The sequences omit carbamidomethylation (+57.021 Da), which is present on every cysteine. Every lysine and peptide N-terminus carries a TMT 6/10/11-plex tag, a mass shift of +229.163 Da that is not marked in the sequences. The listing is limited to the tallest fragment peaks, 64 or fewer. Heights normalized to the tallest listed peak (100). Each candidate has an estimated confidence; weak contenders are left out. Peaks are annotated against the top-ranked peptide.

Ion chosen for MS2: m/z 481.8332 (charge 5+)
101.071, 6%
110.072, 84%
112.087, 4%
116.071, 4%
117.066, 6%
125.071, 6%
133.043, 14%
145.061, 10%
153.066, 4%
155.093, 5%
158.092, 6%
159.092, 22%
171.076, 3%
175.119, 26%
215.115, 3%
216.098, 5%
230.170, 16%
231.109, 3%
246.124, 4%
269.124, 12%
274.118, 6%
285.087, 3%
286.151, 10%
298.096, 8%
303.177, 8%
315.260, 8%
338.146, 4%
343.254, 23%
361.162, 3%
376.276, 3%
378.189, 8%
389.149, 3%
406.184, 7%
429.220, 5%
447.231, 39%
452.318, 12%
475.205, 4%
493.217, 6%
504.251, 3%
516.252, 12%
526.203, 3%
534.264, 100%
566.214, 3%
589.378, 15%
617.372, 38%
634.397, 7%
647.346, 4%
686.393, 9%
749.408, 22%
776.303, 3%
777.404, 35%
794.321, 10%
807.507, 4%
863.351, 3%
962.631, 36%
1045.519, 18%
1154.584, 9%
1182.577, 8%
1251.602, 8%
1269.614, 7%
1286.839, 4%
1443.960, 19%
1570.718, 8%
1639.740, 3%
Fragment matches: 101.071 [immonium Q], 110.072 [immonium H], 112.087 [immonium R-NH3], 117.066 [int SG-CO], 133.043 [immonium C(cam)], 145.061 [int SG], 158.092 [y1-NH3+], 159.092 [immonium W], 175.119 [y1+], 215.115 [y4-H2O++], 216.098 [int SQ], 230.170 [intact tag], 246.124 [int SW-CO], 269.124 [int PGN], 274.118 [int SW], 286.151 [y2-NH3+], 298.096 [int HC], 303.177 [y2+], 315.260 [a1+], 343.254 [b1+], 406.184 [int PGNH], 429.220 [y4-H2O+], 447.231 [y4+], 452.318 [a2+], 493.217 [int PGNHS], 516.252 [y5-H2O+], 526.203 [int HSWD], 534.264 [y5+], 589.378 [a3+], 617.372 [b3+], 647.346 [y6+], 749.408 [a4+], 777.404 [b4+], 1045.519 [b7+], 1154.584 [a8+], 1182.577 [b8+], 1251.602 [b9-H2O+], 1269.614 [b9+], 1570.718 [b11+], 1639.740 [b12-H2O+]
Top candidate: LHHCPGNHSWDSTISGSQR - secure
Elemental formula: C98[13C]4H154N33[15N]O32S; Calculated monoisotopic mass: 2404.1294 Da; Intensity explained: 81%; Source protein: Receptor-interacting serine/threonine-protein kinase 2 (RIPK2, O43353); Protein positions: 385-403; Observed mass: 2404.130 Da; Stretches of unproven order: P5-N7, W10-D11, S12-T13, G16-S17

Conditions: Organism(s): Homo sapiens. The sample: material: lysate mix of HEK293, K-562, HepG2 cells and placenta; method: kinobeads pull-down, TMT labelled. Protease for the digest: trypsin.